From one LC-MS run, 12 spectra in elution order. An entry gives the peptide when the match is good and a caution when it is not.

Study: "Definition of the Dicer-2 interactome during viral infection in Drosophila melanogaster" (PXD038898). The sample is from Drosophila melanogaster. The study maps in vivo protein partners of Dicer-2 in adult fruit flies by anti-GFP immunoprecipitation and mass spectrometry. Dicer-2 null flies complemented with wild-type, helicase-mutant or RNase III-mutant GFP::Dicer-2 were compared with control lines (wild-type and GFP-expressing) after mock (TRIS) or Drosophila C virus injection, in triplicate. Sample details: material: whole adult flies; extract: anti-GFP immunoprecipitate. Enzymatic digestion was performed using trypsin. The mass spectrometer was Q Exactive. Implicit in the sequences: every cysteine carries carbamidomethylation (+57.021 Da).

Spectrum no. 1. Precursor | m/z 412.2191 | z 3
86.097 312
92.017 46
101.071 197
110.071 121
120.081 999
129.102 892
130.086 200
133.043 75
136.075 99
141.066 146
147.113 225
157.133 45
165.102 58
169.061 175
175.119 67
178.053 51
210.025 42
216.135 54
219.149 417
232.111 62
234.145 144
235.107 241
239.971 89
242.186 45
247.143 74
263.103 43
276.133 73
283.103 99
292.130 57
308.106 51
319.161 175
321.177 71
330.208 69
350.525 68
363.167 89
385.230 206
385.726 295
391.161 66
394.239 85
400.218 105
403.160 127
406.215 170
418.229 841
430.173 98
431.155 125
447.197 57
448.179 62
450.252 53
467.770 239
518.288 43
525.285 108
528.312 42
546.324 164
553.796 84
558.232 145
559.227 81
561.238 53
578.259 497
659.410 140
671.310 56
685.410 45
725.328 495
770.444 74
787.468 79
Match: QGN[Deamidated]FQIKPSSK [0.95]
Monoisotopic mass: 1233.6354 Da; Matched intensity: 69%; Order taken from the database: none
Explained peaks:
86.097 312 imm L/I
92.017 46 unknown
101.071 197 a1
110.071 121 unknown
120.081 999 imm F
129.102 892 y1-H2O
130.086 200 y1-NH3
133.043 75 unknown
136.075 99 unknown
141.066 146 unknown
147.113 225 y1
157.133 45 unknown
165.102 58 unknown
169.061 175 b2-NH3
175.119 67 unknown
178.053 51 unknown
210.025 42 unknown
216.135 54 y2-H2O
219.149 417 unknown
232.111 62 unknown
234.145 144 y2
235.107 241 internal N[Deamidated]F-CO
239.971 89 unknown
242.186 45 internal IK
247.143 74 unknown
263.103 43 internal N[Deamidated]F
276.133 73 internal FQ
283.103 99 b3-H2O
292.130 57 unknown
308.106 51 unknown
319.161 175 unknown
321.177 71 y3
330.208 69 y6²⁺
350.525 68 y9³⁺
363.167 89 unknown
385.230 206 y7-H2O²⁺
385.726 295 y7-NH3²⁺
391.161 66 internal N[Deamidated]FQ
394.239 85 y7²⁺
400.218 105 y4-H2O
403.160 127 unknown
406.215 170 p-H2O³⁺
418.229 841 y4
430.173 98 b4-H2O
431.155 125 b4-NH3
447.197 57 unknown
448.179 62 b4
450.252 53 unknown
467.770 239 y8²⁺
518.288 43 unknown
525.285 108 y9²⁺
528.312 42 y5-H2O
546.324 164 y5
553.796 84 y10²⁺
558.232 145 b5-H2O
559.227 81 unknown
561.238 53 unknown
578.259 497 unknown
659.410 140 y6
671.310 56 b6-H2O
685.410 45 unknown
725.328 495 unknown
770.444 74 y7-NH3
787.468 79 y7

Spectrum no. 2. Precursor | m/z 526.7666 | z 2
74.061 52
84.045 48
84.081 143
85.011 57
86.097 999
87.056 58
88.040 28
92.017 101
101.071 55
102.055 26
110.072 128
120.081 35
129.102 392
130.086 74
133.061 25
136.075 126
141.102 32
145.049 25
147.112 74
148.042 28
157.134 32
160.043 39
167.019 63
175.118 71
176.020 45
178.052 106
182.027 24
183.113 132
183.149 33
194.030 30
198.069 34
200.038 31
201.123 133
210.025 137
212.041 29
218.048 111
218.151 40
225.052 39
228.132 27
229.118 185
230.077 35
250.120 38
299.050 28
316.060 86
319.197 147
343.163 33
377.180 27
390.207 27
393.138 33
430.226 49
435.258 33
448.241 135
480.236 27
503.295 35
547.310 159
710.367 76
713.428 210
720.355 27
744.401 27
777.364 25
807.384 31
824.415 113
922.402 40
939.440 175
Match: LN[Deamidated]NYVETAK [0.99]
Monoisotopic mass: 1051.5186 Da; Matched intensity: 62%; Order taken from the database: none
Explained peaks:
74.061 52 imm T
84.045 48 imm E-H2O
84.081 143 imm K-NH3
85.011 57 unknown
86.097 999 imm L/I
87.056 58 imm N
88.040 28 unknown
92.017 101 unknown
101.071 55 unknown
102.055 26 imm E
110.072 128 unknown
120.081 35 unknown
129.102 392 y1-H2O
130.086 74 y1-NH3
133.061 25 unknown
136.075 126 imm Y
141.102 32 unknown
145.049 25 unknown
147.112 74 y1
148.042 28 unknown
157.134 32 unknown
160.043 39 unknown
167.019 63 unknown
175.118 71 unknown
176.020 45 unknown
178.052 106 unknown
182.027 24 unknown
183.113 132 unknown
183.149 33 unknown
194.030 30 unknown
198.069 34 unknown
200.038 31 unknown
201.123 133 a2
210.025 137 unknown
212.041 29 unknown
218.048 111 unknown
218.151 40 y2
225.052 39 unknown
228.132 27 unknown
229.118 185 b2
230.077 35 internal N[Deamidated]N
250.120 38 unknown
299.050 28 unknown
316.060 86 unknown
319.197 147 y3
343.163 33 b3
377.180 27 internal NYV
390.207 27 unknown
393.138 33 internal N[Deamidated]NY
430.226 49 y4-H2O
435.258 33 unknown
448.241 135 y4
480.236 27 unknown
503.295 35 unknown
547.310 159 y5
710.367 76 y6
713.428 210 unknown
720.355 27 unknown
744.401 27 unknown
777.364 25 unknown
807.384 31 y7-NH3
824.415 113 y7
922.402 40 y8-NH3
939.440 175 y8

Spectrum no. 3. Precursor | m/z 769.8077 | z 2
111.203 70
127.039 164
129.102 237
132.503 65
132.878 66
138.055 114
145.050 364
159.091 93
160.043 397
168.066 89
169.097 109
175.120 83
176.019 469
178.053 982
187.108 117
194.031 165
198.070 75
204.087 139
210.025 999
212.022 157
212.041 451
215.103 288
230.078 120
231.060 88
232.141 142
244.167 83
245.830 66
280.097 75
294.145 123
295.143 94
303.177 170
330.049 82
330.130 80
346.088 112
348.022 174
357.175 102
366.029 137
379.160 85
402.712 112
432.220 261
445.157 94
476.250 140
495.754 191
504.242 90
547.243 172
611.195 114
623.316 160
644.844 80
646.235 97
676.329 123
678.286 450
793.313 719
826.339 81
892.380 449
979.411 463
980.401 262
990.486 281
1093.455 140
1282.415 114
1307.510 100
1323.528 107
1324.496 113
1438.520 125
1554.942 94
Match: VDDDNSVDMDEAGR with an M+1 precursor [0.99]
Monoisotopic mass: 1536.5998 Da; Matched intensity: 32%; Order taken from the database: none
Explained peaks:
111.203 70 unknown
127.039 164 unknown
129.102 237 unknown
132.503 65 unknown
132.878 66 unknown
138.055 114 unknown
145.050 364 unknown
159.091 93 unknown
160.043 397 unknown
168.066 89 unknown
169.097 109 unknown
175.120 83 y1
176.019 469 unknown
178.053 982 unknown
187.108 117 a2
194.031 165 unknown
198.070 75 unknown
204.087 139 unknown
210.025 999 unknown
212.022 157 unknown
212.041 451 unknown
215.103 288 b2
230.078 120 unknown
231.060 88 unknown
232.141 142 y2
244.167 83 unknown
245.830 66 unknown
280.097 75 unknown
294.145 123 unknown
295.143 94 unknown
303.177 170 y3
330.049 82 unknown
330.130 80 b3
346.088 112 internal DDD
348.022 174 unknown
357.175 102 unknown
366.029 137 unknown
379.160 85 unknown
402.712 112 unknown
432.220 261 y4
445.157 94 b4
476.250 140 unknown
495.754 191 unknown
504.242 90 unknown
547.243 172 y5
611.195 114 unknown
623.316 160 unknown
644.844 80 unknown
646.235 97 b6
676.329 123 unknown
678.286 450 y6
793.313 719 y7
826.339 81 unknown
892.380 449 y8
979.411 463 y9
980.401 262 unknown
990.486 281 unknown
1093.455 140 y10
1282.415 114 unknown
1307.510 100 unknown
1323.528 107 y12
1324.496 113 unknown
1438.520 125 y13
1554.942 94 unknown

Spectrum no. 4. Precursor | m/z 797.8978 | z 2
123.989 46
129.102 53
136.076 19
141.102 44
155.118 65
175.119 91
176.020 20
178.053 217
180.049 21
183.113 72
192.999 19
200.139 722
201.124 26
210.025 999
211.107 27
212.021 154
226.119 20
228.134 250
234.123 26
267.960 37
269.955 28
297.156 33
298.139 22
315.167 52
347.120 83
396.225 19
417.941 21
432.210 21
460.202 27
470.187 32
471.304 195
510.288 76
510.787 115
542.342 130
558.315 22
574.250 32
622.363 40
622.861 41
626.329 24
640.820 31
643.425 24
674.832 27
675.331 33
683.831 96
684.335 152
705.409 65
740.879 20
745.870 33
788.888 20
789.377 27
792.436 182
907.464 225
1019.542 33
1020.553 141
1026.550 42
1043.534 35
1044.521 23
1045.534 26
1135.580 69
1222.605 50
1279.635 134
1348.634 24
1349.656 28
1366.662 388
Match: NISGSDIDSYAPAKR with an M+1 precursor [0.99]
Monoisotopic mass: 1592.7794 Da; Matched intensity: 60%; Order taken from the database: N1-I2, P12-K14
Explained peaks:
123.989 46 unknown
129.102 53 unknown
136.076 19 imm Y
141.102 44 unknown
155.118 65 unknown
175.119 91 y1
176.020 20 unknown
178.053 217 unknown
180.049 21 unknown
183.113 72 internal IS-H2O
192.999 19 unknown
200.139 722 a2
201.124 26 internal IS
210.025 999 unknown
211.107 27 b2-NH3
212.021 154 unknown
226.119 20 unknown
228.134 250 b2
234.123 26 unknown
267.960 37 unknown
269.955 28 unknown
297.156 33 b3-H2O
298.139 22 b3-NH3
315.167 52 b3
347.120 83 internal SGSD
396.225 19 unknown
417.941 21 unknown
432.210 21 unknown
460.202 27 unknown
470.187 32 unknown
471.304 195 y4
510.288 76 unknown
510.787 115 y9²⁺
542.342 130 y5
558.315 22 unknown
574.250 32 b6
622.363 40 unknown
622.861 41 unknown
626.329 24 unknown
640.820 31 unknown
643.425 24 unknown
674.832 27 y13-H2O²⁺
675.331 33 y13-NH3²⁺
683.831 96 y13²⁺
684.335 152 y13²⁺ iso1
705.409 65 y6
740.879 20 unknown
745.870 33 unknown
788.888 20 p-NH3²⁺
789.377 27 unknown
792.436 182 y7
907.464 225 y8
1019.542 33 unknown
1020.553 141 y9
1026.550 42 unknown
1043.534 35 unknown
1044.521 23 unknown
1045.534 26 unknown
1135.580 69 y10
1222.605 50 y11
1279.635 134 y12
1348.634 24 y13-H2O
1349.656 28 y13-NH3
1366.662 388 y13

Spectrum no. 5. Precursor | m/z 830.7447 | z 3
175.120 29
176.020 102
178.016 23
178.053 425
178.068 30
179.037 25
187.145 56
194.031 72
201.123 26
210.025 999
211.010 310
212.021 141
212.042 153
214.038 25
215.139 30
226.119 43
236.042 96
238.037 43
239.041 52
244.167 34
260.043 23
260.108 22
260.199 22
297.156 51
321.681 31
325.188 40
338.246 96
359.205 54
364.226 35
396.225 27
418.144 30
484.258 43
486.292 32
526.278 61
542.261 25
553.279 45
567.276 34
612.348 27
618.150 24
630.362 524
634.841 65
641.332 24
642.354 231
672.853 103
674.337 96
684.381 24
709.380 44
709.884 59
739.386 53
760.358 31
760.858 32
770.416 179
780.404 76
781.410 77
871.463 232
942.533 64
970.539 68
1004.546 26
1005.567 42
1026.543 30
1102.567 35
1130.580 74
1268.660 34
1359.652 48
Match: VTNTGKEVLCEQCVTGAPVSPSR with an M+1 precursor [0.90]
Monoisotopic mass: 2488.2050 Da; Matched intensity: 23%; Order taken from the database: V1-T2, N3-L9, E11-Q12, G16-A17, P18-S20, P21-S22
Explained peaks:
175.120 29 y1
176.020 102 unknown
178.016 23 unknown
178.053 425 unknown
178.068 30 unknown
179.037 25 unknown
187.145 56 unknown
194.031 72 unknown
201.123 26 b2
210.025 999 unknown
211.010 310 unknown
212.021 141 unknown
212.042 153 unknown
214.038 25 unknown
215.139 30 unknown
226.119 43 internal GAP
236.042 96 unknown
238.037 43 unknown
239.041 52 unknown
244.167 34 unknown
260.043 23 unknown
260.108 22 unknown
260.199 22 unknown
297.156 51 b3-H2O
321.681 31 y6²⁺
325.188 40 internal GAPV
338.246 96 unknown
359.205 54 y3
364.226 35 unknown
396.225 27 unknown
418.144 30 internal CEQ
484.258 43 unknown
486.292 32 unknown
526.278 61 unknown
542.261 25 unknown
553.279 45 unknown
567.276 34 unknown
612.348 27 unknown
618.150 24 unknown
630.362 524 unknown
634.841 65 unknown
641.332 24 unknown
642.354 231 y6
672.853 103 unknown
674.337 96 unknown
684.381 24 unknown
709.380 44 unknown
709.884 59 unknown
739.386 53 unknown
760.358 31 b13²⁺
760.858 32 b13²⁺ iso1
770.416 179 y8
780.404 76 unknown
781.410 77 unknown
871.463 232 y9
942.533 64 b9
970.539 68 y10
1004.546 26 unknown
1005.567 42 unknown
1026.543 30 unknown
1102.567 35 b10
1130.580 74 y11
1268.660 34 unknown
1359.652 48 b12

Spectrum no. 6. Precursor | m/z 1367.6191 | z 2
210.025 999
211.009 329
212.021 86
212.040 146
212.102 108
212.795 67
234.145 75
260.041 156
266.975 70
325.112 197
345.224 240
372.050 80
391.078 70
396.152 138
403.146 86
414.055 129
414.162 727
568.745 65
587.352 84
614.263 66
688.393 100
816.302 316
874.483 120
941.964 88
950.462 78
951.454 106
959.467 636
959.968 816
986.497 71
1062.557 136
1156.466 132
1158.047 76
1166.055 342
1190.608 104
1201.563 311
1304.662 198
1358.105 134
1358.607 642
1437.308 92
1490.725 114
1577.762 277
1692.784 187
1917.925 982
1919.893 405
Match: ESDAPNSDPKDSGENGATSWTLEGLR with an M+1 precursor [0.99]
Monoisotopic mass: 2732.2162 Da; Matched intensity: 66%; Order taken from the database: E1-D3, P5-D8, P9-K10, G13-E14, G16-A17, T18-S19, L22-E23, G24-R26
Explained peaks:
210.025 999 unknown
211.009 329 unknown
212.021 86 unknown
212.040 146 unknown
212.102 108 internal PN
212.795 67 unknown
234.145 75 unknown
260.041 156 unknown
266.975 70 unknown
325.112 197 unknown
345.224 240 y3
372.050 80 unknown
391.078 70 unknown
396.152 138 unknown
403.146 86 b4
414.055 129 unknown
414.162 727 internal PNSD
568.745 65 unknown
587.352 84 y5
614.263 66 unknown
688.393 100 y6
816.302 316 b8
874.483 120 y7
941.964 88 unknown
950.462 78 y18-H2O²⁺
951.454 106 unknown
959.467 636 y18²⁺
959.968 816 y18²⁺ iso1
986.497 71 unknown
1062.557 136 y9
1156.466 132 b11
1158.047 76 unknown
1166.055 342 y22²⁺
1190.608 104 y11
1201.563 311 y23²⁺
1304.662 198 y12
1358.105 134 p-H2O²⁺
1358.607 642 p-NH3²⁺
1437.308 92 unknown
1490.725 114 y14
1577.762 277 y15
1692.784 187 y16
1917.925 982 y18
1919.893 405 unknown

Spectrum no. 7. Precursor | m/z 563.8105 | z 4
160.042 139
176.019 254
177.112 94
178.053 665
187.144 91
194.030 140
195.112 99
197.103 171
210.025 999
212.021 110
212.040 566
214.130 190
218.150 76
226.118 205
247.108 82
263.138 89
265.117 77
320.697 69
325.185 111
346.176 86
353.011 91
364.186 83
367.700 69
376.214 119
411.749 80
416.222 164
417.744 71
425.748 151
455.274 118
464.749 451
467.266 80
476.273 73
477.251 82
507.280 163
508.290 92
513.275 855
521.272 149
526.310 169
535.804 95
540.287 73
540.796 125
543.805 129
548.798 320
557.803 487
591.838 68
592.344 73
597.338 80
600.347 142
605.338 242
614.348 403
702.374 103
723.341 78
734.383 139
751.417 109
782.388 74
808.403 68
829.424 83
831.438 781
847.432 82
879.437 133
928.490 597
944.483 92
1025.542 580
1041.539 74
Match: GRP[Oxidation]KAPQVYTIPPPKEQMAK [0.75]
Explained peaks:
160.042 139 unknown
176.019 254 unknown
177.112 94 unknown
178.053 665 unknown
187.144 91 unknown
194.030 140 unknown
195.112 99 internal PP
197.103 171 b2-NH3
210.025 999 unknown
212.021 110 unknown
212.040 566 unknown
214.130 190 b2
218.150 76 y2
226.118 205 internal PQ
247.108 82 internal YT-H2O
263.138 89 internal VY
265.117 77 internal YT
320.697 69 unknown
325.185 111 internal PQV
346.176 86 internal VYT-H2O
353.011 91 unknown
364.186 83 internal VYT
367.700 69 y6²⁺
376.214 119 b7²⁺
411.749 80 unknown
416.222 164 y7²⁺
417.744 71 unknown
425.748 151 b8²⁺
455.274 118 b4
464.749 451 y8²⁺
467.266 80 unknown
476.273 73 unknown
477.251 82 y4
507.280 163 b9²⁺
508.290 92 unknown
513.275 855 y9²⁺
521.272 149 unknown
526.310 169 b5
535.804 95 unknown
540.287 73 unknown
540.796 125 unknown
543.805 129 unknown
548.798 320 b10-H2O²⁺
557.803 487 b10²⁺
591.838 68 unknown
592.344 73 unknown
597.338 80 unknown
600.347 142 unknown
605.338 242 b11-H2O²⁺
614.348 403 b11²⁺
702.374 103 unknown
723.341 78 unknown
734.383 139 y6
751.417 109 b7
782.388 74 unknown
808.403 68 unknown
829.424 83 unknown
831.438 781 y7
847.432 82 unknown
879.437 133 unknown
928.490 597 y8
944.483 92 unknown
1025.542 580 y9
1041.539 74 unknown

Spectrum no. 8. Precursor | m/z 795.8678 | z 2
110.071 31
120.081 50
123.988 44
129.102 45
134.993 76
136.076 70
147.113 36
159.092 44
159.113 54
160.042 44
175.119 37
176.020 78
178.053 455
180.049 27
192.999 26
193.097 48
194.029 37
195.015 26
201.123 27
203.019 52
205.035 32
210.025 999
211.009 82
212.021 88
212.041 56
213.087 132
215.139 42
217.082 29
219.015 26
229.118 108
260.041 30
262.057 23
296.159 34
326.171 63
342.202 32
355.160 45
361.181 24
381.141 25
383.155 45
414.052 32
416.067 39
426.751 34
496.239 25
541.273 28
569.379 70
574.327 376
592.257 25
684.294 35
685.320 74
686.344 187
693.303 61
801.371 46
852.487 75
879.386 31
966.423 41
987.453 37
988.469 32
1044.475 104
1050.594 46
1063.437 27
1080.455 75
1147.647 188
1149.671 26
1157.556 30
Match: GYPDLGWDPVEGER with an M+1 precursor [0.90]
Monoisotopic mass: 1588.7158 Da; Matched intensity: 14%; Order taken from the database: G1-Y2, P3-D4, P9-E11, G12-E13
Explained peaks:
110.071 31 unknown
120.081 50 unknown
123.988 44 unknown
129.102 45 unknown
134.993 76 unknown
136.076 70 imm Y
147.113 36 unknown
159.092 44 imm W
159.113 54 unknown
160.042 44 unknown
175.119 37 y1
176.020 78 unknown
178.053 455 unknown
180.049 27 unknown
192.999 26 unknown
193.097 48 a2
194.029 37 unknown
195.015 26 unknown
201.123 27 unknown
203.019 52 unknown
205.035 32 unknown
210.025 999 unknown
211.009 82 unknown
212.021 88 unknown
212.041 56 unknown
213.087 132 unknown
215.139 42 unknown
217.082 29 unknown
219.015 26 unknown
229.118 108 unknown
260.041 30 unknown
262.057 23 unknown
296.159 34 unknown
326.171 63 unknown
342.202 32 unknown
355.160 45 unknown
361.181 24 y3
381.141 25 unknown
383.155 45 unknown
414.052 32 unknown
416.067 39 unknown
426.751 34 unknown
496.239 25 unknown
541.273 28 unknown
569.379 70 unknown
574.327 376 unknown
592.257 25 unknown
684.294 35 unknown
685.320 74 y12²⁺
686.344 187 y6
693.303 61 unknown
801.371 46 y7
852.487 75 unknown
879.386 31 unknown
966.423 41 unknown
987.453 37 y8
988.469 32 unknown
1044.475 104 y9
1050.594 46 unknown
1063.437 27 unknown
1080.455 75 unknown
1147.647 188 unknown
1149.671 26 unknown
1157.556 30 y10

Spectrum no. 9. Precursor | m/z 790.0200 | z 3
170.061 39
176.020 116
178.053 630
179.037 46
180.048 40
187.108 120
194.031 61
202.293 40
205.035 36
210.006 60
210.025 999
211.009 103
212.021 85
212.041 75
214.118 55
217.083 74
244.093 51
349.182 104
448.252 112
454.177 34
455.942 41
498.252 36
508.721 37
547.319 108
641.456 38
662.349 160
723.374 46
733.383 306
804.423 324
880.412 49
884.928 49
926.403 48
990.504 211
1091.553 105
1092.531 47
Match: VNEEMDDLSDQTWAADVVSSR with an M+1 precursor [0.90]
Monoisotopic mass: 2366.0332 Da; Matched intensity: 33%; Order taken from the database: V1-N2, E3-Q11, S19-R21
Explained peaks:
170.061 39 unknown
176.020 116 unknown
178.053 630 unknown
179.037 46 unknown
180.048 40 unknown
187.108 120 unknown
194.031 61 unknown
202.293 40 unknown
205.035 36 unknown
210.006 60 unknown
210.025 999 unknown
211.009 103 unknown
212.021 85 unknown
212.041 75 unknown
214.118 55 b2
217.083 74 unknown
244.093 51 unknown
349.182 104 y3
448.252 112 y4
454.177 34 unknown
455.942 41 unknown
498.252 36 unknown
508.721 37 unknown
547.319 108 y5
641.456 38 unknown
662.349 160 y6
723.374 46 unknown
733.383 306 y7
804.423 324 y8
880.412 49 unknown
884.928 49 unknown
926.403 48 unknown
990.504 211 y9
1091.553 105 y10
1092.531 47 unknown

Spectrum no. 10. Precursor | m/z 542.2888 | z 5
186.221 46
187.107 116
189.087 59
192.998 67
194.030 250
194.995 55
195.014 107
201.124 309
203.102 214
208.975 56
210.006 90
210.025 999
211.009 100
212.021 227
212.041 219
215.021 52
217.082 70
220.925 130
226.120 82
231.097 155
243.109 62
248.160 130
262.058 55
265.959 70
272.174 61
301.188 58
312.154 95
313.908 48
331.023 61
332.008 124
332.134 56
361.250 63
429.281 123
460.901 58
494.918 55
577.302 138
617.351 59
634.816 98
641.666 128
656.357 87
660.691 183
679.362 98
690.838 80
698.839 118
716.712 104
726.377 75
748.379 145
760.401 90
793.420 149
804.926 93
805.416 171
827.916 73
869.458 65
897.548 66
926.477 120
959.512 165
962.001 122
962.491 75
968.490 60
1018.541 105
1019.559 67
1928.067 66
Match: VTEVNQLADKLVQDGHPERDTITK with an M+1 precursor [0.95]
Monoisotopic mass: 2705.3984 Da; Matched intensity: 25%; Order taken from the database: V1-T2, E3-Q6, D9-K10, G15-H16, P17-I22, T23-K24
Explained peaks:
186.221 46 unknown
187.107 116 unknown
189.087 59 unknown
192.998 67 unknown
194.030 250 unknown
194.995 55 unknown
195.014 107 unknown
201.124 309 b2
203.102 214 unknown
208.975 56 unknown
210.006 90 unknown
210.025 999 unknown
211.009 100 unknown
212.021 227 unknown
212.041 219 unknown
215.021 52 unknown
217.082 70 unknown
220.925 130 unknown
226.120 82 unknown
231.097 155 unknown
243.109 62 unknown
248.160 130 y2
262.058 55 unknown
265.959 70 unknown
272.174 61 unknown
301.188 58 unknown
312.154 95 b3-H2O
313.908 48 unknown
331.023 61 unknown
332.008 124 unknown
332.134 56 unknown
361.250 63 unknown
429.281 123 unknown
460.901 58 unknown
494.918 55 unknown
577.302 138 y10²⁺
617.351 59 unknown
634.816 98 y11²⁺
641.666 128 y17³⁺
656.357 87 unknown
660.691 183 unknown
679.362 98 y18³⁺
690.838 80 unknown
698.839 118 y12²⁺
716.712 104 unknown
726.377 75 unknown
748.379 145 y13²⁺
760.401 90 unknown
793.420 149 unknown
804.926 93 y14²⁺
805.416 171 unknown
827.916 73 unknown
869.458 65 unknown
897.548 66 unknown
926.477 120 y16²⁺
959.512 165 y8
962.001 122 y17²⁺
962.491 75 unknown
968.490 60 unknown
1018.541 105 y18²⁺
1019.559 67 unknown
1928.067 66 unknown

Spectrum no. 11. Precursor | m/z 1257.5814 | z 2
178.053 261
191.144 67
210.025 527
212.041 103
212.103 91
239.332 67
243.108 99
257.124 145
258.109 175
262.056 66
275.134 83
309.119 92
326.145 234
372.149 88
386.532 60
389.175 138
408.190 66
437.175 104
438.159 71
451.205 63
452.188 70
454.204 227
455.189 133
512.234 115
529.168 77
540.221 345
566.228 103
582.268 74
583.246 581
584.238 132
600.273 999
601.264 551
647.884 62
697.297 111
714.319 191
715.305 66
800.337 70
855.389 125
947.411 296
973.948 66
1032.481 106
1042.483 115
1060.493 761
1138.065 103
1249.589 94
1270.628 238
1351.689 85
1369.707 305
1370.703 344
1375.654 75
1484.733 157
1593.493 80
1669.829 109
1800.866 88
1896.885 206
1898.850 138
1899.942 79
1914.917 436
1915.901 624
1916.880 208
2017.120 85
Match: EAMAHPYFLPIVN[Deamidated]GQMNPNNQQ [0.98]
Monoisotopic mass: 2513.1468 Da; Matched intensity: 59%; Order taken from the database: E1-H5, P6-Y7, P10-I11, G14-Q15, P18-N19
Explained peaks:
178.053 261 unknown
191.144 67 unknown
210.025 527 unknown
212.041 103 unknown
212.103 91 internal NP
239.332 67 unknown
243.108 99 internal NQ
257.124 145 y2-H2O
258.109 175 y2-NH3
262.056 66 unknown
275.134 83 y2
309.119 92 unknown
326.145 234 internal NPN
372.149 88 y3-NH3
386.532 60 unknown
389.175 138 y3
408.190 66 internal PYF
437.175 104 unknown
438.159 71 unknown
451.205 63 unknown
452.188 70 unknown
454.204 227 internal PNNQ
455.189 133 unknown
512.234 115 unknown
529.168 77 unknown
540.221 345 b5
566.228 103 unknown
582.268 74 unknown
583.246 581 y5-NH3
584.238 132 unknown
600.273 999 y5
601.264 551 unknown
647.884 62 unknown
697.297 111 y6-NH3
714.319 191 y6
715.305 66 unknown
800.337 70 b7
855.389 125 unknown
947.411 296 b8
973.948 66 unknown
1032.481 106 unknown
1042.483 115 b9-H2O
1060.493 761 b9
1138.065 103 unknown
1249.589 94 unknown
1270.628 238 b11
1351.689 85 b12-H2O
1369.707 305 b12
1370.703 344 b12 iso1
1375.654 75 unknown
1484.733 157 b13
1593.493 80 unknown
1669.829 109 b15
1800.866 88 b16
1896.885 206 b17-H2O
1898.850 138 unknown
1899.942 79 unknown
1914.917 436 b17
1915.901 624 unknown
1916.880 208 unknown
2017.120 85 unknown

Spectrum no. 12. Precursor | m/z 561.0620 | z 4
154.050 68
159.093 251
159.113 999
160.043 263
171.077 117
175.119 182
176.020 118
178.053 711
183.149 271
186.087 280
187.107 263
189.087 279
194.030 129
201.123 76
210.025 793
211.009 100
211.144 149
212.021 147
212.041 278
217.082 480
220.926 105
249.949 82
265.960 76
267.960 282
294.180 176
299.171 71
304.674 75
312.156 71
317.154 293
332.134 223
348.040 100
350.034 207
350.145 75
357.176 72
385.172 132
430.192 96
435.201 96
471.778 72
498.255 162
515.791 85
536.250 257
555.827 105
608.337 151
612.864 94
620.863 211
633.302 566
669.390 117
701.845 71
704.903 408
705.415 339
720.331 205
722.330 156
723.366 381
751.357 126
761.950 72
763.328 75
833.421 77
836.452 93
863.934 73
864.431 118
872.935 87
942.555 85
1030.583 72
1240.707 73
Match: ANLPEHIRVPLPALSPTMER [0.99]
Monoisotopic mass: 2240.2100 Da; Matched intensity: 24%; Termini: one end was not made by the enzyme; Order taken from the database: A1-N2, P4-V9, P10-L11, M18-E19
Explained peaks:
154.050 68 unknown
159.093 251 unknown
159.113 999 unknown
160.043 263 unknown
171.077 117 unknown
175.119 182 y1
176.020 118 unknown
178.053 711 unknown
183.149 271 unknown
186.087 280 b2
187.107 263 unknown
189.087 279 unknown
194.030 129 unknown
201.123 76 unknown
210.025 793 unknown
211.009 100 unknown
211.144 149 unknown
212.021 147 unknown
212.041 278 unknown
217.082 480 unknown
220.926 105 unknown
249.949 82 unknown
265.960 76 unknown
267.960 282 unknown
294.180 176 unknown
299.171 71 b3
304.674 75 unknown
312.156 71 unknown
317.154 293 y5²⁺
332.134 223 unknown
348.040 100 unknown
350.034 207 unknown
350.145 75 unknown
357.176 72 unknown
385.172 132 unknown
430.192 96 unknown
435.201 96 y3
471.778 72 unknown
498.255 162 unknown
515.791 85 b9²⁺
536.250 257 y4
555.827 105 unknown
608.337 151 unknown
612.864 94 unknown
620.863 211 b11²⁺
633.302 566 y5
669.390 117 b12²⁺
701.845 71 unknown
704.903 408 b13²⁺
705.415 339 unknown
720.331 205 y6
722.330 156 unknown
723.366 381 unknown
751.357 126 unknown
761.950 72 unknown
763.328 75 unknown
833.421 77 y7
836.452 93 unknown
863.934 73 unknown
864.431 118 unknown
872.935 87 unknown
942.555 85 unknown
1030.583 72 b9
1240.707 73 b11